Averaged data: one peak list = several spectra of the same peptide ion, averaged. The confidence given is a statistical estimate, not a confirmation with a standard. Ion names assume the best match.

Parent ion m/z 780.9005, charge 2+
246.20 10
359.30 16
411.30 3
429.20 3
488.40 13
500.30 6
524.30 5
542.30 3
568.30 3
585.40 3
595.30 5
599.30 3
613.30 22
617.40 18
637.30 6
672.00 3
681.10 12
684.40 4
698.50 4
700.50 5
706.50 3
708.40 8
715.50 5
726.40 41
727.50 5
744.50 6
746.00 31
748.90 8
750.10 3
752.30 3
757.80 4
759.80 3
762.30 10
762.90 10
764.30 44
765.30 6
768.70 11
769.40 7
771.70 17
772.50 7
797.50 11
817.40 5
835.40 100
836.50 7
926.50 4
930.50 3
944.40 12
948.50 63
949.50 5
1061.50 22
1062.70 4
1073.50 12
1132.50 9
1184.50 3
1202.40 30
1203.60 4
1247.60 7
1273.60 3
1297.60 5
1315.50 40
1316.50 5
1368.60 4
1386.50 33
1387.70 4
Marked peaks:
* 246.20 = y2+
* 359.30 = y3+
* 488.40 = y4+
* 617.40 = y5+
* 764.30 = y6+
* 835.40 = y7+
* 948.50 = y8+
* 1061.50 = y9+
* 1132.50 = y10+
* 1247.60 = y11+
* 681.10 = y12++
* 429.20 = b4+
* 500.30 = b5+
* 613.30 = b6+
* 726.40 = b7+
* 797.50 = b8+
* 944.40 = b9+
* 1073.50 = b10+
* 1202.40 = b11+
* 1315.50 = b12+
* 1386.50 = b13+
* 599.30 = y5-H2O+
* 817.40 = y7-H2O+
* 930.50 = y8-H2O+
* 411.30 = b4-H2O+
* 595.30 = b6-H2O+
* 708.40 = b7-H2O+
* 926.50 = b9-H2O+
* 1184.50 = b11-H2O+
* 1297.60 = b12-H2O+
* 1368.60 = b13-H2O+
* 585.40 = a6+
* 769.40 = a8+
* 771.70 = parent-H2O++
* 727.50 = b7+ M+1
* 765.30 = y6+ M+1
* 836.50 = y7+ M+1
* 949.50 = y8+ M+1
* 1062.70 = y9+ M+1
* 1203.60 = b11+ M+1
* 1316.50 = b12+ M+1
* 1387.70 = b13+ M+1
Rank 1: AELDALLAM(ox)EELAR
Confidence: 99%
Formula: C66H113N17O24S | Bond coverage: 12 of 13

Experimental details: The biological material was derived from Schizosaccharomyces pombe. Fragmentation was done with CID. Fragment masses are of low resolution, good to about 0.5 m/z.